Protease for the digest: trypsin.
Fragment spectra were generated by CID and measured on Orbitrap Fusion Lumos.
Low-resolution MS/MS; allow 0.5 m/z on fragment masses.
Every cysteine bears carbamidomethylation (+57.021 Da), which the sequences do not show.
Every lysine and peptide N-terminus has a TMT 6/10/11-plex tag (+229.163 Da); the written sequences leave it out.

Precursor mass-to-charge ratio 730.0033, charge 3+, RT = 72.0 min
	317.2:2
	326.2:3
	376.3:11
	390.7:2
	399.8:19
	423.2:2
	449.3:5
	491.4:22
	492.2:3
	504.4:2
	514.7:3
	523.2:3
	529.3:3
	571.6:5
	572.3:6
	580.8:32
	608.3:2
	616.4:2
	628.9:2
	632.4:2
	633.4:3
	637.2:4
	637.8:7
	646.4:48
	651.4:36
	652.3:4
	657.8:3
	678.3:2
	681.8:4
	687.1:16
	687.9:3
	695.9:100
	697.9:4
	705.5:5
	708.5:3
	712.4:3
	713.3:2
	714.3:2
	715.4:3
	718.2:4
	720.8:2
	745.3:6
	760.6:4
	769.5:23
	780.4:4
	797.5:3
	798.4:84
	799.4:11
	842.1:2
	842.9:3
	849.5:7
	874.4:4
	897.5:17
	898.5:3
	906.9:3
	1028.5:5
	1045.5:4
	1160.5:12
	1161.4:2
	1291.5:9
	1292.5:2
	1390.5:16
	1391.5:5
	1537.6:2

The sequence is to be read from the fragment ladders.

Precursor m/z 730.0033, charge 3+, neutral mass 2186.988 Da.

Start at 19.018 (water plus a proton) and follow the y series from the C-terminus:
y1 376.3: +357.3 = K(+229.16)
y2 491.4: +115.1 = D
y3 651.4: +160.0 = C(+57.02)
y4 798.4: +147.0 = F
y5 897.5: +99.1 = V
y6 1028.5: +131.0 = M
From the last y ion to the intact peptide (MH+): 1159.5 = an open gap

b ladder, starting at 1.007 for a proton, read from the N-terminus:
b1 317.2: +316.2 = S with the terminal +229.16
b3 529.3: +212.1 = a gap, perhaps D + P, or L/I + V
b4 616.4: +87.1 = S
b5 745.3: +128.9 = E
b6 874.4: +129.1 = E
b8 1045.5: +171.1 = a gap, perhaps G + N
b9 1160.5: +115.0 = D
b10 1291.5: +131.0 = M
b11 1390.5: +99.0 = V
b12 1537.6: +147.1 = F
Remaining mass between the last b ion and MH+ - H2O: 632.4 = an open gap

Reading, N- to C-terminus: S(212.1 Da)SEE(171.1 Da)DMVFCDK (unresolved stretches are given as masses).

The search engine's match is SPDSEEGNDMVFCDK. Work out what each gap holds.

PD accounts for the 212.1 gap (calc. 212.080).
GN accounts for the 171.1 gap (calc. 171.064).
The peptide's calculated mass is 2186.987 Da.

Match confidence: 0.99
Matched peaks: 695.9 b11 2+ | 798.4 y4 | 646.4 b10 2+ | 651.4 y3 | 580.8 b9 2+ | 769.5 b12 2+ | 491.4 y2 | 399.8 y4 2+ | 897.5 y5 | 687.1 b11-H2O 2+ | 1390.5 b11 | 1160.5 b9 | 799.4 y4 iso1 | 376.3 y1 | 1291.5 b10 | 849.5 b13 2+ | 745.3 b5 | 1391.5 b11 iso1 | 1028.5 y6 | 449.3 y5 2+ | 874.4 b6 | 637.2 b10-H2O 2+ | 652.3 y3 iso1 | 780.4 y4-H2O | 1045.5 b8 | 529.3 b3 | 898.5 y5 iso1 | 906.9 b14 2+ | 633.4 y3-H2O | 657.8 y9 2+ | 326.2 y3 2+ | 523.2 b8 2+ | 492.2 y2 iso1 | 1161.4 b9 iso1 | 1292.5 b10 iso1 | 317.2 b1 | 616.4 b4 | 1537.6 b12